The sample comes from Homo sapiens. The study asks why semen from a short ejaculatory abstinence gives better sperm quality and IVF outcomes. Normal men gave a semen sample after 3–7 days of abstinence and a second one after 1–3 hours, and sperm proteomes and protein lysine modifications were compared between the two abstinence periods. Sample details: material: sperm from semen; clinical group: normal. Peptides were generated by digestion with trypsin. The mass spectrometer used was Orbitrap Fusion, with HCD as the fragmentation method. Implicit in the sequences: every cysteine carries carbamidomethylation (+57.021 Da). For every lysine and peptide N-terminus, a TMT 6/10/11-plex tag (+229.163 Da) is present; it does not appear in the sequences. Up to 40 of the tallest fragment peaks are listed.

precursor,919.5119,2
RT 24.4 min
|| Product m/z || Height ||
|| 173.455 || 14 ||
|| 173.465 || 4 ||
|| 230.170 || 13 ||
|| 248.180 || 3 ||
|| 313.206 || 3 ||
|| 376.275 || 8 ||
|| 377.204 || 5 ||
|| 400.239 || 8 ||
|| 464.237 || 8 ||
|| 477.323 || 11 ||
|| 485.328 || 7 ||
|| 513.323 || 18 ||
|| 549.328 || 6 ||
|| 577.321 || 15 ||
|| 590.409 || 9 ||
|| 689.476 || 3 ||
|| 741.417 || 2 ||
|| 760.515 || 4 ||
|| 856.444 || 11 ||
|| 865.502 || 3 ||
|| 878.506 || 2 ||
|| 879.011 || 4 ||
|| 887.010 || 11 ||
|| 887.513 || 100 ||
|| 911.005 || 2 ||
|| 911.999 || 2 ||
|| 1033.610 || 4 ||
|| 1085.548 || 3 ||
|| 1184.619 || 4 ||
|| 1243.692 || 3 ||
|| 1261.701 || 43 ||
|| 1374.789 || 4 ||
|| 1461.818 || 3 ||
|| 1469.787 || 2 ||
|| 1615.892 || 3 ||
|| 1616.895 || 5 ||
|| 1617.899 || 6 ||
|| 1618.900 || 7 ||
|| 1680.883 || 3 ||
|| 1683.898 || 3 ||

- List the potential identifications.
  M[Oxidation]SIPMDGTAVITK
P(correct): 0.99

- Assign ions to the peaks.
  [(887.51, "precursor-CH4SO(2+)"), (1261.70, "y10"), (513.32, "b3-CH4SO"), (577.32, "b3"), (230.17, "cleaved tag"), (856.44, "b6-CH4SO"), (477.32, "y2"), (590.41, "y3"), (400.24, "b2-CH4SO"), (376.28, "y1"), (464.24, "b2"), (549.33, "a3"), (377.20, "b1"), (760.52, "y5"), (1184.62, "b10-CH4SO"), (1033.61, "y8"), (1374.79, "y11"), (689.48, "y4"), (1085.55, "b9-CH4SO"), (1461.82, "y12"), (1243.69, "y10-H2O"), (741.42, "b5-CH4SO"), (911.01, "precursor-NH3(2+)")]

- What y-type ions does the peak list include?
  y1, y2, y3, y4, y5, y8, y10, y11 and y12.

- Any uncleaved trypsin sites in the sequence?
  No, none.

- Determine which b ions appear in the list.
  b1, b2 and b3.